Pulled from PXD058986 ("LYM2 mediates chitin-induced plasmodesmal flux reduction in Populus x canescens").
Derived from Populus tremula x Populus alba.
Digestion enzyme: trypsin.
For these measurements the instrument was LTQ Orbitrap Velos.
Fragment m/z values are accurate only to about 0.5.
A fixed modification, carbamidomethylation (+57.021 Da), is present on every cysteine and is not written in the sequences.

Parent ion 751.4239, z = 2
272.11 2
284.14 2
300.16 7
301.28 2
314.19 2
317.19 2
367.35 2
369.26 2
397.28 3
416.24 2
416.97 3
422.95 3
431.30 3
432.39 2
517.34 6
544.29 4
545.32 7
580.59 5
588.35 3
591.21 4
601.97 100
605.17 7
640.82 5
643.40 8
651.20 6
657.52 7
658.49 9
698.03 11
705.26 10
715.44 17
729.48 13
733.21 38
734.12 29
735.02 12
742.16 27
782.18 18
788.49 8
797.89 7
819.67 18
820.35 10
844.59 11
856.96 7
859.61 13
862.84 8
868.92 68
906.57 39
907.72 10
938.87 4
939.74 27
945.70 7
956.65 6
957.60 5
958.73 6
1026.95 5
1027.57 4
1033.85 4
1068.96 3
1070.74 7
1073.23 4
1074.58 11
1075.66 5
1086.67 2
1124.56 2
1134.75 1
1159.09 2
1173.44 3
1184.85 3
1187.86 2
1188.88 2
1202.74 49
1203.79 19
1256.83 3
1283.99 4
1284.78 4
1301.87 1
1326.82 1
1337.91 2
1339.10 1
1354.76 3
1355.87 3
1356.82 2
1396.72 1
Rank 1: LWPFVAEAATAVVK - 0.99
Precursor mass error: -0.5 ppm
Share of listed intensity explained: 34%
Bonds covered: 9 of 13
Neutral mass: 1500.833 Da
Marked peaks: y4 = 416.24, y5 = 517.34, y6 = 588.35, y8 = 788.49, y9 = 859.61, y10 = 958.73, y12 = 1202.74, y12 2+ = 601.97, b2 = 300.16, b3 = 397.28, b4 = 544.29, b5 = 643.40, b10 = 1086.67, b12 = 1256.83, y12-H2O = 1184.85, a2 = 272.11, a3 = 369.26, p-H2O 2+ = 742.16, y12 iso1 = 1203.79